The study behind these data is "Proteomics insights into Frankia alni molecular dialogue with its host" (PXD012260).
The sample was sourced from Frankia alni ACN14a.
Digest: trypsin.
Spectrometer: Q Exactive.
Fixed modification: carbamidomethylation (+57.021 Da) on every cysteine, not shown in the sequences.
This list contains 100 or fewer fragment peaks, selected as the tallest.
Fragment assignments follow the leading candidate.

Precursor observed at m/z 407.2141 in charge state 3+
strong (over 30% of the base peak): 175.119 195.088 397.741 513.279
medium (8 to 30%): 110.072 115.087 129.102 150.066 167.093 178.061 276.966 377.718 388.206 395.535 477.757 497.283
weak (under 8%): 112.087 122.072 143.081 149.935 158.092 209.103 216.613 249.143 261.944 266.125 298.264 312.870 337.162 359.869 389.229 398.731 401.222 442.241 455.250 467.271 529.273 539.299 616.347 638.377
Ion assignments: 175.119 -> y1 +R; 497.283 -> y5; 249.143 -> y5++; 377.718 -> y7++ +TR; 442.241 -> y8++ +E; 477.757 -> y9++ +A; 513.279 -> y10++ +A; 388.206 -> y11+++ +H; 195.088 -> b2 +GH; 266.125 -> b3 +A; 337.162 -> b4 +A; 158.092 -> y1-NH3; 167.093 -> a2; 115.087 -> internal-AA-CO; 143.081 -> internal-AA; 209.103 -> internal-HA; 110.072 -> imm. H; 112.087 -> imm. R-NH3
Putative IDs:
1) GHAAETRPPGAR (0.99)
Mods: none
Formula: C50H82N20O16
Matched intensity: 67%
Cleavages seen: 7 of 11
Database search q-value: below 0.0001
Protein: Protein kinase domain-containing protein (FRAAL5154, Q0RFF1)
Residues: 283-294